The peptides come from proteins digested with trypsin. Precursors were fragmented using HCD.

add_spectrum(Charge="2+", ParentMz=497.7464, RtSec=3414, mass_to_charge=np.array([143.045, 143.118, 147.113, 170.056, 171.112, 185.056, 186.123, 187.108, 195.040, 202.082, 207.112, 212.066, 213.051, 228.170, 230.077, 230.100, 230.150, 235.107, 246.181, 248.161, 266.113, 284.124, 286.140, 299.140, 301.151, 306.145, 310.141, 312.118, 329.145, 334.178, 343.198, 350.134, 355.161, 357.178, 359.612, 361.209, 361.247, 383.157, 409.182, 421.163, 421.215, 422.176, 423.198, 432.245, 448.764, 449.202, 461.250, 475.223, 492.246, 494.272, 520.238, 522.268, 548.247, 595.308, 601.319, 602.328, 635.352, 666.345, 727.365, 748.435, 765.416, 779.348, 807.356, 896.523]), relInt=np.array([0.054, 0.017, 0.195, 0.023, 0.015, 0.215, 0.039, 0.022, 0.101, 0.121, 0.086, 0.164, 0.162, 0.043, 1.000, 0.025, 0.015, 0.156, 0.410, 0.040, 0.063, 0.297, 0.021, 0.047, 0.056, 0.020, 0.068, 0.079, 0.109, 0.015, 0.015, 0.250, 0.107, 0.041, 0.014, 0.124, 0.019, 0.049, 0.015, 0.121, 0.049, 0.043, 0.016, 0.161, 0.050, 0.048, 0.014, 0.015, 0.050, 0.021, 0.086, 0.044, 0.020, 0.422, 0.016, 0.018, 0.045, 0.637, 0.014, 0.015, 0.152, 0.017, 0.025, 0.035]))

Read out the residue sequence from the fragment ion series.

Precursor m/z 497.7464, charge 2+, neutral mass 993.478 Da.

y ladder, starting at 19.018 for water plus a proton, read from the C-terminus:
y1 147.113: +128.095 = K
y2 246.181: +99.068 = V
y3 361.209: +115.028 = D
y4 432.245: +71.036 = A
y5 595.308: +163.063 = Y
y6 666.345: +71.037 = A
y7 765.416: +99.071 = V
Subtract the last y ion from the whole peptide (MH+): 229.07 = a mass that would fit D + N

b-ion ladder, read starting at the N-terminus, from a single proton (1.007):
b2 230.077: +229.070 = a mass that would fit D + N
b3 329.145: +99.068 = V

Together the steps give (229.070 Da)VAYADVK, with each open stretch written as its mass.

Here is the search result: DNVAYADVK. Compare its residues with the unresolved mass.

229.070: DN, 229.070 by calculation
The peptide's calculated mass is 993.477 Da.

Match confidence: 99%
Labelled peaks:
* 147.113 = y1 +K
* 246.181 = y2 +V
* 361.209 = y3 +D
* 432.245 = y4 +A
* 595.308 = y5 +Y
* 666.345 = y6 +A
* 765.416 = y7 +V
* 230.077 = b2 +DN
* 329.145 = b3 +V
* 228.170 = y2-H2O
* 343.198 = y3-H2O
* 212.066 = b2-H2O
* 213.051 = b2-NH3
* 312.118 = b3-NH3
* 383.157 = b4-NH3
* 202.082 = a2
* 301.151 = a3
* 143.118 = internal VA-CO
* 171.112 = internal VA
* 207.112 = internal AY-CO
* 235.107 = internal AY
* 286.140 = internal ADV
* 306.145 = internal AYA
* 334.178 = internal VAY
* 350.134 = internal YAD
* 449.202 = internal YADV